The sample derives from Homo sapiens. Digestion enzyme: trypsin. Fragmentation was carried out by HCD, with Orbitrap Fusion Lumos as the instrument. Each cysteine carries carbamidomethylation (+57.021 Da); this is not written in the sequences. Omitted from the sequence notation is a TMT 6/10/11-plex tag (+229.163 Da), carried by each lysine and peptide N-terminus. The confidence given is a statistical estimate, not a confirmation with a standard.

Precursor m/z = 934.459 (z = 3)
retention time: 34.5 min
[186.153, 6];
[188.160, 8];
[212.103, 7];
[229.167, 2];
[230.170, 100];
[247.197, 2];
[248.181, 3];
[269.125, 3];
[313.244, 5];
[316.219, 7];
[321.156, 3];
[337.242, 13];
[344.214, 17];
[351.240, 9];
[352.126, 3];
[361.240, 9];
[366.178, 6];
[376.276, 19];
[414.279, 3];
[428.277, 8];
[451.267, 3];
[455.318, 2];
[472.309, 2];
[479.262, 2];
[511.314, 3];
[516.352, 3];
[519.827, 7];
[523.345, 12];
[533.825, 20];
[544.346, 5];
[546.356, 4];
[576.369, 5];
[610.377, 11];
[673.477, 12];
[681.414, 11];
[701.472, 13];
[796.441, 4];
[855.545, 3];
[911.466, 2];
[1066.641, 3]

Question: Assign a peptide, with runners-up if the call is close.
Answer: NKPGPNIES(ph)GNEDDDASFK
Probability correct: 0.99

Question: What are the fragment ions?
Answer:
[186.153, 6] none;
[188.160, 8] none;
[212.103, 7] internal-PN;
[229.167, 2] none;
[230.170, 100] intact tag;
[247.197, 2] none;
[248.181, 3] none;
[269.125, 3] internal-GPN;
[313.244, 5] none;
[316.219, 7] a1;
[321.156, 3] none;
[337.242, 13] none;
[344.214, 17] b1;
[351.240, 9] b2(2+);
[352.126, 3] none;
[361.240, 9] none;
[366.178, 6] internal-PGPN;
[376.276, 19] y1;
[414.279, 3] none;
[428.277, 8] b4(2+);
[451.267, 3] none;
[455.318, 2] internal-KP;
[472.309, 2] none;
[479.262, 2] internal-PGPNI;
[511.314, 3] none;
[516.352, 3] none;
[519.827, 7] none;
[523.345, 12] y2;
[533.825, 20] b6(2+);
[544.346, 5] none;
[546.356, 4] none;
[576.369, 5] none;
[610.377, 11] y3;
[673.477, 12] a2;
[681.414, 11] y4;
[701.472, 13] b2;
[796.441, 4] y5;
[855.545, 3] b4;
[911.466, 2] y6;
[1066.641, 3] b6

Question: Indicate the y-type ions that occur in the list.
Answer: y1, y2, y3, y4, y5 and y6.